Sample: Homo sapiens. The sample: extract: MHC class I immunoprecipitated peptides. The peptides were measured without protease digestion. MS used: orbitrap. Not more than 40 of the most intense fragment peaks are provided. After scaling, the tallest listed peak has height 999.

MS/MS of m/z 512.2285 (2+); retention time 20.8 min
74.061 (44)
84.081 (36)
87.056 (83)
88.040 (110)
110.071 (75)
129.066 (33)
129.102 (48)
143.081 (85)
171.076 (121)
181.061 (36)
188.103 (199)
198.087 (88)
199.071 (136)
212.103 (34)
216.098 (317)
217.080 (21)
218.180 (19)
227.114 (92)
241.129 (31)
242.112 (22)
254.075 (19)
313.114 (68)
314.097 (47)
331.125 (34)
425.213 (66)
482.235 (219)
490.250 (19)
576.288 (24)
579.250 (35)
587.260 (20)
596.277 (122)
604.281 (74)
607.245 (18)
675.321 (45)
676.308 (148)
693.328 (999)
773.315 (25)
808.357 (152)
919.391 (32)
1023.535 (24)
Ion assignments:
227.114	y2 +HA
425.213	y4 +PT
482.235	y5 +G
596.277	y6 +N
693.328	y7 +P
808.357	y8 +D
216.098	b2 +NT
331.125	b3 +D
579.250	y6-NH3
675.321	y7-H2O
676.308	y7-NH3
198.087	b2-H2O
199.071	b2-NH3
313.114	b3-H2O
314.097	b3-NH3
87.056	a1
188.103	a2
212.103	PN internal
217.080	TD internal
604.281	PNGPTH internal
74.061	imm(T)
88.040	imm(D)
110.071	imm(H)
First choice: NTDPNGPTHA
Match probability: 99%
Modified residues: none
Formula: C41H62N14O17
Mass error: +0.7 ppm
Backbone bonds with an ion: 6 of 9
Species: Homo sapiens
Observed mass: 1022.442 Da
Order not fixed by the main ion series: N1-T2, P7-T8, H9-A10